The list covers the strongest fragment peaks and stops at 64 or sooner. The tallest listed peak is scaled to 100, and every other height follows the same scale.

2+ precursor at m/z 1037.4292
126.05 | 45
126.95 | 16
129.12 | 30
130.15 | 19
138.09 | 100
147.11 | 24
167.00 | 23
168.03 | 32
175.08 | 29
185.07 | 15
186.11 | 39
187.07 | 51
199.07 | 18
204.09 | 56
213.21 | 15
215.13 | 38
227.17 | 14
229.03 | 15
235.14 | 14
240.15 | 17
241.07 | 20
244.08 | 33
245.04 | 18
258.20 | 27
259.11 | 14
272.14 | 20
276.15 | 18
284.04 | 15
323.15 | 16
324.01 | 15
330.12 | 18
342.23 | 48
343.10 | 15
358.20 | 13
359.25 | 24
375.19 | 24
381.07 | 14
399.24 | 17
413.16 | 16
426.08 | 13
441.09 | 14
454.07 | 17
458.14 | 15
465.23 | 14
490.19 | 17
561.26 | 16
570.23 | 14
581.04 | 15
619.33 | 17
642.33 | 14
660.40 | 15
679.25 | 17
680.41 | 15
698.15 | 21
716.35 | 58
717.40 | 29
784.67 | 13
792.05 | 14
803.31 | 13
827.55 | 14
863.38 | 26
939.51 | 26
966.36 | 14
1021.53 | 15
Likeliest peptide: DVDQDVS[+79.9663]DKEFPEDVEK, firm
Mods: phosphorylation on S7; Chemical formula: C84H129N20O39P; Calculated monoisotopic mass: 2072.8463 Da; Bonds covered: 10 of 16; Protein match: 17S U2 SnRNP complex component HTATSF1 (Htatsf1, Q8BGC0); Taxon: Mus musculus; Stretches of unproven order: D1-V2, D5-E10
Annotated peaks:
129.12,y1-H2O
147.11,y1
187.07,a2
215.13,b2
276.15,y2
330.12,b3
358.20,y3-NH3
375.19,y3
441.09,b4-NH3
458.14,b4
490.19,y4
619.33,y5
716.35,y6
717.40,y6 isotope
863.38,y7

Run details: The material is from Mus musculus. Instrument: Orbitrap Fusion Lumos. Fragment tolerance: 0.5 m/z.